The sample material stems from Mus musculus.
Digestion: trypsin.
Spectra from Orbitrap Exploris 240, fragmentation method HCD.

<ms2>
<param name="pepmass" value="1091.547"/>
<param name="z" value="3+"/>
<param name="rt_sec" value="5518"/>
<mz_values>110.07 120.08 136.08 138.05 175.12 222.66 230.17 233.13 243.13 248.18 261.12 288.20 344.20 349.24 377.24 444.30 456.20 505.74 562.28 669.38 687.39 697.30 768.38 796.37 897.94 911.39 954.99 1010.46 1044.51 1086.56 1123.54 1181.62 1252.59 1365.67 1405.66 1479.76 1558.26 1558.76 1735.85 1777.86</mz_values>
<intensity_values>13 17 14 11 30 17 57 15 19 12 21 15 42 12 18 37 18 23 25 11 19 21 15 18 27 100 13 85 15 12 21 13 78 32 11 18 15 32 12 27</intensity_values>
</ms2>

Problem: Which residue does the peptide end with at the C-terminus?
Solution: Arginine (R).

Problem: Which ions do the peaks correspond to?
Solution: y1+ +R = 175.12, y2+ +L = 288.20, y3+ +R = 444.30, y3++ = 222.66, y5+ +QD = 687.39, y5++ = 344.20, y15++ = 897.94, y20++ = 1181.62, b1+ +[TMT6plex]-F = 377.24, b3+ +C[Carbamidomethyl]C[Carbamidomethyl] = 697.30, b4+ +V = 796.37, b5+ +D = 911.39, b6+ +V = 1010.46, b7+ +L = 1123.54, b8+ +E = 1252.59, b9+ +I = 1365.67, y5-H2O+ = 669.38, y9-NH3+ = 1044.51, y15-NH3+ = 1777.86, a1+ = 349.24, int. PY-CO = 233.13, int. LE = 243.13, int. PY = 261.12, immonium F = 120.08, immonium Y = 136.08, intact tag = 230.17

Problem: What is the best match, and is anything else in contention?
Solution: [TMT6plex]-FC[Carbamidomethyl]C[Carbamidomethyl]VDVLEILPYLSC[Carbamidomethyl]LTASDQDRLR (prob. 99%)

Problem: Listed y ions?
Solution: y1, y2, y3, y5, y15 and y20.

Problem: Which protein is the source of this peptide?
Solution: Mitochondrial antiviral-signaling protein (Mavs, Q8VCF0), residues 19 to 43.

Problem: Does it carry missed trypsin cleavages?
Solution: Count: 1. Location: after R23.